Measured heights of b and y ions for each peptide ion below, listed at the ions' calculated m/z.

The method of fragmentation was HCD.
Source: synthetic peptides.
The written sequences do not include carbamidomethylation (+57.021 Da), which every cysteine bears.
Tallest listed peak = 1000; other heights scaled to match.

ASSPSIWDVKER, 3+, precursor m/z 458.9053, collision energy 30
159.076,210 [b(2)]
175.119,130 [y(1)]
216.632,40 [y(3)++]
266.166,810 [y(4)++]
304.162,160 [y(2)]
323.680,20 [y(5)++]
416.719,300 [y(6)++]
432.257,290 [y(3)]
473.261,200 [y(7)++]
516.777,390 [y(8)++]
531.325,250 [y(4)]
565.304,1000 [y(9)++]
608.820,280 [y(10)++]
646.352,450 [y(5)]
652.336,50 [y(11)++]
832.431,860 [y(6)]
945.515,200 [y(7)]
1032.547,280 [y(8)]
1129.600,30 [y(9)]

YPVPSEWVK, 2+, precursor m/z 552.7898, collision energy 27
147.113,40 [y(1)]
246.181,10 [y(2)]
261.123,340 [b(2)]
360.192,200 [b(3)]
373.198,110 [y(6)++]
422.732,60 [y(7)++]
432.261,30 [y(3)]
471.258,250 [y(8)++]
544.277,30 [b(5)]
648.335,30 [y(5)]
673.319,10 [b(6)]
745.388,1000 [y(6)]
844.456,230 [y(7)]
859.398,20 [b(7)]
941.509,90 [y(8)]
958.467,20 [b(8)]

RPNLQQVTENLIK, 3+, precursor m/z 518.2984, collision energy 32
147.113,140 [y(1)]
241.148,50 [b(4)++]
254.161,310 [b(2)]
260.197,100 [y(2)]
305.177,210 [b(5)++]
359.211,50 [y(6)++]
368.204,470 [b(3)]
369.206,240 [b(6)++]
373.281,50 [y(3)]
418.741,50 [b(7)++]
469.264,30 [b(8)++]
481.288,490 [b(4)]
487.324,170 [y(4)]
609.347,610 [b(5)]
616.366,200 [y(5)]
647.349,20 [b(11)++]
717.414,1000 [y(6)]
737.405,580 [b(6)]
816.483,340 [y(7)]
836.474,50 [b(7)]
944.541,160 [y(8)]